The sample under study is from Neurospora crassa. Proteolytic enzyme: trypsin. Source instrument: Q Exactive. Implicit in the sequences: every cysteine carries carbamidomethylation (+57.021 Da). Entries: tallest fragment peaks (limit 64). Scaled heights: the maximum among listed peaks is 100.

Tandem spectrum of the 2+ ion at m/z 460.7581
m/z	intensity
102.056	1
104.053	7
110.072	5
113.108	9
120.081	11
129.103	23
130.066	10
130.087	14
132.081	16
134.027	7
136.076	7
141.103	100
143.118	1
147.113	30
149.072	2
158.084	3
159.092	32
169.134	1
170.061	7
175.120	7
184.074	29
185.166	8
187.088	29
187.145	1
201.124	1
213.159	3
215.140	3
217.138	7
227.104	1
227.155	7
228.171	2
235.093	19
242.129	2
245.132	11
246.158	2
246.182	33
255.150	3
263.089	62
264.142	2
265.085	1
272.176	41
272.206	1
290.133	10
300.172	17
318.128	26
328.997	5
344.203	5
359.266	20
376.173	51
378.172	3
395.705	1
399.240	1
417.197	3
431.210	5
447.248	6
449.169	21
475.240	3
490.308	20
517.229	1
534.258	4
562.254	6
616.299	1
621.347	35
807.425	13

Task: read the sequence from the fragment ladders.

For the precursor at m/z 460.7581 in charge state 2+, the neutral mass is 919.502 Da.

From the C-terminus, the y series, with water plus one proton (19.018) as its origin:
y1 147.113: +128.095 = K
y2 246.182: +99.069 = V
y3 359.266: +113.084 = L/I
y4 490.308: +131.042 = M
y5 621.347: +131.039 = M
y6 807.425: +186.078 = W
From the final y ion to the full peptide (MH+): 113.08 = L/I

b fragments, read from the N-terminus, starting with one proton (1.007):
b2 300.172: +299.165 = a gap consistent with L/I + W
b3 431.210: +131.038 = M
b4 562.254: +131.044 = M
MH+ minus water minus the last b ion: 340.24 = a gap of unknown composition

matched_peptide = LWMMLVK; calculated_mass = 919.502 Da. These steps cannot tell L from I.

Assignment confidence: confident
Ion assignments: 147.113 -> y1, 246.182 -> y2, 359.266 -> y3, 490.308 -> y4, 621.347 -> y5, 807.425 -> y6, 300.172 -> b2, 431.210 -> b3, 562.254 -> b4, 129.103 -> y1-H2O, 130.087 -> y1-NH3, 228.171 -> y2-H2O, 395.705 -> y6-NH3(2+), 272.176 -> a2, 534.258 -> a4, 344.203 -> internal MLV, 376.173 -> internal MML, 449.169 -> internal WMM, 475.240 -> internal MMLV, 104.053 -> imm(M), 159.092 -> imm(W)